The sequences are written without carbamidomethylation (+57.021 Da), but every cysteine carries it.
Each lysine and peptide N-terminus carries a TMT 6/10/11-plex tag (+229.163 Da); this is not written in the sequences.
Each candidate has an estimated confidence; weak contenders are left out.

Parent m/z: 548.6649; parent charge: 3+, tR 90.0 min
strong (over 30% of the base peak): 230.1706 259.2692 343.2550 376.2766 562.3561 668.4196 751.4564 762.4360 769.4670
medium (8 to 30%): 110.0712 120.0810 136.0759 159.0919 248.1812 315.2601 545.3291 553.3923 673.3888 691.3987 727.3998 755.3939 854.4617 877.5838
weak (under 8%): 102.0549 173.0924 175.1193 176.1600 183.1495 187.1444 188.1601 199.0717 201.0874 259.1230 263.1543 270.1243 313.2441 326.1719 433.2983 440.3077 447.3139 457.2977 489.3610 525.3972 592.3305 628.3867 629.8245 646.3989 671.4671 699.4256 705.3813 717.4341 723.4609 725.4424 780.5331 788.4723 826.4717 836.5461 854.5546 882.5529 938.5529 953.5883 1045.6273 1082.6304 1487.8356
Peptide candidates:
1) LPIDTIAEWK 0.99
Modified residues: only the fixed ones; Explained intensity: 64%; Backbone bonds with an ion: 9 of 9; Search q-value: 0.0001; Neutral mass: 1642.973 Da; Residues whose order the peaks leave open: none
Annotation:
| m/z | ion |
|---|---|
| 102.0549 | imm(E) |
| 159.0919 | imm(W) |
| 173.0924 | internal AE-CO |
| 201.0874 | internal AE |
| 230.1706 | whole tag |
| 315.2601 | a1 |
| 326.1719 | internal PID |
| 343.2550 | b1 |
| 376.2766 | y1 |
| 440.3077 | b2 |
| 525.3972 | a3 |
| 545.3291 | y2-NH3 |
| 553.3923 | b3 |
| 562.3561 | y2 |
| 668.4196 | b4 |
| 673.3888 | y3-H2O |
| 691.3987 | y3 |
| 751.4564 | b5-H2O |
| 762.4360 | y4 |
| 769.4670 | b5 |
| 854.5546 | a6 |
| 882.5529 | b6 |
| 953.5883 | b7 |
| 1082.6304 | b8 |

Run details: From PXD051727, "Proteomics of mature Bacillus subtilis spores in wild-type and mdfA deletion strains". The sample was prepared from Bacillus subtilis PY79. Conditions of this sample: strain: PY79; material: mature spores; extract: high pH reversed-phase peptide fraction; fraction: 5. enzyme=trypsin. The instrument used was Orbitrap Fusion.